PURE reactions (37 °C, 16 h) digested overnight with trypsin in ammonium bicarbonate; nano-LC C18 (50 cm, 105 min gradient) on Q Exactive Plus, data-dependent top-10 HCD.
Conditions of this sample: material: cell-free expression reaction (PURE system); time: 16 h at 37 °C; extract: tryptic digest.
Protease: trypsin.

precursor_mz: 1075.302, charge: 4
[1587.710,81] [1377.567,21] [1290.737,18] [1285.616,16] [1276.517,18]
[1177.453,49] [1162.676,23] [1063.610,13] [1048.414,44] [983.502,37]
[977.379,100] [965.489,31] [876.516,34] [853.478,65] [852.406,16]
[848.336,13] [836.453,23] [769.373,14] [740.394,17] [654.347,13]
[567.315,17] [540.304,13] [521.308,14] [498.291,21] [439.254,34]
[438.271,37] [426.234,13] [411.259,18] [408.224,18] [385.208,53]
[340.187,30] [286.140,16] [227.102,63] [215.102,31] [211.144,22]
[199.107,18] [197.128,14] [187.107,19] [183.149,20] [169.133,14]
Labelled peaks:
internal-VP-CO	169.133
internal-LP-CO	183.149
a2	187.107
internal-VP	197.128
internal-PE-CO	199.107
internal-LP	211.144
b2	215.102
internal-PE	227.102
b3	286.140
internal-PEI	340.187
b4	385.208
internal-PITV	411.259
internal-PVGAT	426.234
internal-PLVQ	438.271
internal-PEIV	439.254
b5	498.291
internal-PITVE	540.304
b7	740.394
b8-NH3	836.453
b8	853.478
y6	977.379
y7	1048.414
b10	1063.610
b11	1162.676
y8	1177.453
y9	1276.517
y22(2+)	1285.616
b12	1290.737
y10	1377.567
y12	1587.710
Leading candidate: DVAVLNQLPLVQPEIVPVGATIDDTLPITVEAPEAC(gsh)PR
Confidence: 0.35
Observed mass: 4297.179 Da